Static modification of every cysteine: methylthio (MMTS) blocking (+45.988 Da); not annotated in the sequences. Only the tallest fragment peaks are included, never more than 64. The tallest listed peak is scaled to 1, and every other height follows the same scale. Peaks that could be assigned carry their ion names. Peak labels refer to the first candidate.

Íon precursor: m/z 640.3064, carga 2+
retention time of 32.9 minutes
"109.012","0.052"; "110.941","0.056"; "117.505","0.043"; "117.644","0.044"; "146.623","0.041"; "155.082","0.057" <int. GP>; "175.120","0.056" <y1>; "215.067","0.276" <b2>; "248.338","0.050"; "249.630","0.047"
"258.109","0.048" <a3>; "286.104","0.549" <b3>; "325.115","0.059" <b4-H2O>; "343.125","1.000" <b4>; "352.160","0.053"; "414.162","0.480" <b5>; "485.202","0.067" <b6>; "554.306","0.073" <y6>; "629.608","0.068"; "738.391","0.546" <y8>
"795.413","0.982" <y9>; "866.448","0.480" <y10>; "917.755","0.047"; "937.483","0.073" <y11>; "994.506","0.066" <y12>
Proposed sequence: (fo)-GEAGAAGPSGPAGPR (confidence 90%)
Modified residues: formylation on the N-terminus | Calculated monoisotopic mass: 1278.5953 Da | Intensity explained: 91% | Cleavages seen: 8 of 14 | From protein: Collagen alpha-2(I) chain (Col1a2, Q01149)

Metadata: The material is from Mus musculus. Sample conditions: strain: C57BL/6; material: pancreas; health: normal; extract: extracellular matrix proteins. Digestion protease: trypsin. Instrument: Q Exactive HF-X.